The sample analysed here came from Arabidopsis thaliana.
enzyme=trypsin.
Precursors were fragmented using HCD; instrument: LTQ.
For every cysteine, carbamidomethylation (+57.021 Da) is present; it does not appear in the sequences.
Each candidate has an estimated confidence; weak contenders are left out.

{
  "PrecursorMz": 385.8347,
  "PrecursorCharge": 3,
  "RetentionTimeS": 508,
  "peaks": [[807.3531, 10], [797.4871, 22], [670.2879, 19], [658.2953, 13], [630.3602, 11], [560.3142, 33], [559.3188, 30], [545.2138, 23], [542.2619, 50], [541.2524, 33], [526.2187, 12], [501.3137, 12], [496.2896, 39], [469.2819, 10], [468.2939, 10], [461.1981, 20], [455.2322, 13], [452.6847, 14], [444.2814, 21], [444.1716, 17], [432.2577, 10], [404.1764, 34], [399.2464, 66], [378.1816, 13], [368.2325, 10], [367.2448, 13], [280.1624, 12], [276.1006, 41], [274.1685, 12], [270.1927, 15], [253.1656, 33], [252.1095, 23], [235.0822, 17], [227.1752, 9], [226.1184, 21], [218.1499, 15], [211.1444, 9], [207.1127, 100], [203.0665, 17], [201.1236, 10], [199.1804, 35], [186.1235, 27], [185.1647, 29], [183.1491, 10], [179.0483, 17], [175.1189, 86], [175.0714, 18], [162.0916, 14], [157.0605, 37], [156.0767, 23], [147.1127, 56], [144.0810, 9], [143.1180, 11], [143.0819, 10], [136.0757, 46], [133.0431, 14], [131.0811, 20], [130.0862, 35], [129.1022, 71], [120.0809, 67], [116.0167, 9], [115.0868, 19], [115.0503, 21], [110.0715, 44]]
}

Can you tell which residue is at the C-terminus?
Lysine (K).

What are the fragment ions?
y(1): 147.1127
y(2): 218.1499
y(3): 378.1816
y(5): 670.2879
y(6): 807.3531
y(6)++: 404.1764
y(7)++: 461.1981
y(1)-H2O: 129.1022
y(1)-NH3: 130.0862
y(2)-NH3: 201.1236
y(7)-NH3++: 452.6847
y(8)-NH3++: 526.2187
a(2): 207.1127
imm. H: 110.0715
imm. F: 120.0809
imm. C(cam): 133.0431
imm. Y: 136.0757

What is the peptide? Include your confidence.
SFNHEYCAK
Estimated confidence: secure

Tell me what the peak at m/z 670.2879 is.
The annotation at m/z 670.2879 is y(5), which stands for the last 5 residues (EYCAK), charge 1+.

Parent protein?
Delta-1-pyrroline-5-carboxylate synthase A (P5CSA, P54887), residues 592 to 600 (shared; other genes: 3).

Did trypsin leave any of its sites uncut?
No.